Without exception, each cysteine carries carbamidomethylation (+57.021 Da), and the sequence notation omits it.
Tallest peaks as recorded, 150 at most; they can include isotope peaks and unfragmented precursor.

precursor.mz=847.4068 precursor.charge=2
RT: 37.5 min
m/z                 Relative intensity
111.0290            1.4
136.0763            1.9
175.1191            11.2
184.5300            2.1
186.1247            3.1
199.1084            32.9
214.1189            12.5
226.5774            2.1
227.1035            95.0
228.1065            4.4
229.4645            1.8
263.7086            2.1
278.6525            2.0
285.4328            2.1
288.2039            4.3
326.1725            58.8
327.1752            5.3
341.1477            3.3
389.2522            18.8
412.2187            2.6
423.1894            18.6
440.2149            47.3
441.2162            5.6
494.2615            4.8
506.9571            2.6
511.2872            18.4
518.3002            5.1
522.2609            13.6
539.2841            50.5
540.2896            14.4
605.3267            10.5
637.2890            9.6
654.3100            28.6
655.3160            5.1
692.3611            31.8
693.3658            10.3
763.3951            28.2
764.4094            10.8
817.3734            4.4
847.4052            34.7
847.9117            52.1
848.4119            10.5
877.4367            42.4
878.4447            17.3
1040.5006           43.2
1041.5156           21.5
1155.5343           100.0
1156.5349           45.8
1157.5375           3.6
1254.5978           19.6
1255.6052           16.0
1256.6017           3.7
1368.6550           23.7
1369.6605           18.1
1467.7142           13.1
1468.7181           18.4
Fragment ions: [(175.1191, "y1"), (288.2039, "y2"), (389.2522, "y3"), (518.3002, "y4"), (605.3267, "y5"), (692.3611, "y6"), (763.3951, "y7"), (877.4367, "y8"), (1040.5006, "y9"), (1155.5343, "y10"), (1254.5978, "y11"), (1368.6550, "y12"), (1467.7142, "y13"), (227.1035, "b2"), (326.1725, "b3"), (440.2149, "b4"), (539.2841, "b5"), (654.3100, "b6"), (817.3734, "b7"), (423.1894, "b4-NH3"), (522.2609, "b5-NH3"), (637.2890, "b6-NH3"), (199.1084, "a2"), (412.2187, "a4"), (511.2872, "a5"), (847.4052, "parent++"), (186.1247, "int. VN-CO"), (214.1189, "int. VN"), (136.0763, "Imm-Y"), (228.1065, "b2 13C"), (327.1752, "b3 13C"), (441.2162, "b4 13C"), (540.2896, "b5 13C"), (655.3160, "b6 13C"), (693.3658, "y6 13C"), (847.9117, "parent++ 13C"), (848.4119, "parent++ 13C2"), (878.4447, "y8 13C"), (1156.5349, "y10 13C"), (1157.5375, "y10 13C2"), (1255.6052, "y11 13C"), (1256.6017, "y11 13C2"), (1369.6605, "y12 13C"), (1468.7181, "y13 13C")]
Leading candidate: PEVNVDYNASSETLR
Confidence in the match: 99%
Precursor error: +2.1 ppm; Bonds covered: 13 of 14; Protein match: V-set domain-containing T-cell activation inhibitor 1 (VTCN1, Q7Z7D3); Measured neutral mass: 1692.799 Da

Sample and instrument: Organism of origin: Homo sapiens. Fragmentation used: HCD.